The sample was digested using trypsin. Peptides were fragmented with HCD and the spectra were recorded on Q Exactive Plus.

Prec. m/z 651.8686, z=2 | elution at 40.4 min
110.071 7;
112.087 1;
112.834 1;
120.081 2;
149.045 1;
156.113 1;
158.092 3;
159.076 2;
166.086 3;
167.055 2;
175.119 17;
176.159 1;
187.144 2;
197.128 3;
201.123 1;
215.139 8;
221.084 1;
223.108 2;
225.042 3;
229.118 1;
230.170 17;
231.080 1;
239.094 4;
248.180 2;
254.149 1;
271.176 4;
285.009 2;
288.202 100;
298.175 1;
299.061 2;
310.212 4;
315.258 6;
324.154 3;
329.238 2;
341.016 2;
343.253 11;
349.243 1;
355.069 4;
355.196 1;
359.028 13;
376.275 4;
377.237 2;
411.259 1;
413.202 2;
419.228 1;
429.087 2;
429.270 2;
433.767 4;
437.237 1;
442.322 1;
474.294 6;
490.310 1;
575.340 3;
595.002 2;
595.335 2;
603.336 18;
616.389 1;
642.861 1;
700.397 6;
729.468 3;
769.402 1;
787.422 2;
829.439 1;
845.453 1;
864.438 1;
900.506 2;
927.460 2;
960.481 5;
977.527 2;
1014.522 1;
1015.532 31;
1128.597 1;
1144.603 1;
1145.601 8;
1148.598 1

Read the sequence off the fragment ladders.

Taking the precursor at m/z 651.8686 with its charge of 2+, we get a neutral mass of 1301.723 Da.

Start at 19.018 (water plus a proton) and follow the y series from the C-terminus:
y1 175.119: +156.101 = R
y2 288.202: +113.083 = L/I
y ion 829.439: +541.237 = a stretch that the mass alone does not identify
y ion 960.481: +131.042 = M
Final y -> MH+: 342.25 = L/I with the terminal +229.16

b-ion series, N-terminus onward, starting at 1.007 (a proton):
b1 343.253: +342.246 = L/I with the terminal +229.16
b2 474.294: +131.041 = M
b3 603.336: +129.042 = E
b5 787.422: +184.086 = possibly P + S
b6 900.506: +113.084 = L/I
b7 1015.532: +115.026 = D
Beyond the last b ion, up to the whole peptide (MH+, less water): 269.19 = possibly L/I + R

Sequence with mass gaps: [TMT6plex]-LME[gap 184.086]LDLR. L stands for leucine or isoleucine, which have the same mass.

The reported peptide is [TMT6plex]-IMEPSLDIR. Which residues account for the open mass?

Gap 184.086 -> PS (184.085)
Its calculated mass is 1301.722 Da, and the precursor gives 1301.723.

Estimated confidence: 99%
Annotated peaks:
  175.12 y(1)
  288.20 y(2)
  829.44 y(7)
  960.48 y(8)
  343.25 b(1)
  474.29 b(2)
  603.34 b(3)
  787.42 b(5)
  900.51 b(6)
  1015.53 b(7)
  158.09 y(1)-NH3
  271.18 y(2)-NH3
  315.26 a(1)
  575.34 a(3)
  642.86 precursor-H2O^2
  201.12 internal SL
  229.12 internal LD
  298.18 internal PSL
  413.20 internal PSLD
  112.09 imm. R-NH3
  230.17 cleaved tag
Probably mixed in: [TMT6plex]-TTLALHIIAEC[Carbamidomethyl]QK[TMT6plex], 3+, precursor 652.72. Ions: y(1) 376.28, b(4) 616.39, b(5) 729.47, y(5) 864.44, y(6) 977.53